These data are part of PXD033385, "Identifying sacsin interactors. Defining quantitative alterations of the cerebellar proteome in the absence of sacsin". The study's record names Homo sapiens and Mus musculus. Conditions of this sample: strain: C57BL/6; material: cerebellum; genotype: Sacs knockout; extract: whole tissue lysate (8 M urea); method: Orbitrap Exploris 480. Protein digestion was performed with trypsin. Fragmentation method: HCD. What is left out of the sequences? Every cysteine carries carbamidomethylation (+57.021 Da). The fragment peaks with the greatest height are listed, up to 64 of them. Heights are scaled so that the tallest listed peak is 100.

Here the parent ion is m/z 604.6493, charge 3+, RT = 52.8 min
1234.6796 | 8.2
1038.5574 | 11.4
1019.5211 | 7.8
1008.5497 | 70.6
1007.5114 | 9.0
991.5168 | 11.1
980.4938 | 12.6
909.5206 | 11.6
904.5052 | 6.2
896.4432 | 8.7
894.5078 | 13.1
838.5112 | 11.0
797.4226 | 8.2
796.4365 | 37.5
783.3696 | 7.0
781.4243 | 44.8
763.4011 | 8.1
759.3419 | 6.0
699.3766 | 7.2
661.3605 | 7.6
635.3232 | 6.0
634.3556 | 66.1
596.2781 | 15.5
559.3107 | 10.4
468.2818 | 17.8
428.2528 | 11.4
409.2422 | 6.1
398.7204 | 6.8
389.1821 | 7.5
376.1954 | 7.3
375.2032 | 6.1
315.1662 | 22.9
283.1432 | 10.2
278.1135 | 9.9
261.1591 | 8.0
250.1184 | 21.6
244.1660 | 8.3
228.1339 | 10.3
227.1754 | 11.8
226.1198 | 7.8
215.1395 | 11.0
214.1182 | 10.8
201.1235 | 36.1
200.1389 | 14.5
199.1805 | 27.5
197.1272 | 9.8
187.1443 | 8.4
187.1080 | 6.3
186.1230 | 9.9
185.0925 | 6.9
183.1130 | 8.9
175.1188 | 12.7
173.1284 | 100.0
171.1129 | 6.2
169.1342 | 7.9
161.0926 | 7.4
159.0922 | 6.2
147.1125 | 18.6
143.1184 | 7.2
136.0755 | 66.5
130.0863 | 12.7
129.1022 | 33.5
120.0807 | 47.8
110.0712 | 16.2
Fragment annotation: 136.0755 imm. Y; 120.0807 imm. F; 796.4365 y7; 129.1022 y1-H2O; 250.1184 a2; 147.1125 y1; 130.0863 y1-NH3; 909.5206 y8; 1038.5574 y9; 278.1135 b2; 1234.6796 y11; 661.3605 y12^2; 699.3766 y6; 398.7204 y7^2
Possible identities:
1. NYNVSPVELPFGGYKK, probability 99%
PTMs: none
Elemental formula: C85H126N20O24
Calculated mass: 1810.9254 Da
Mass error: +0.4 ppm
Intensity explained: 28%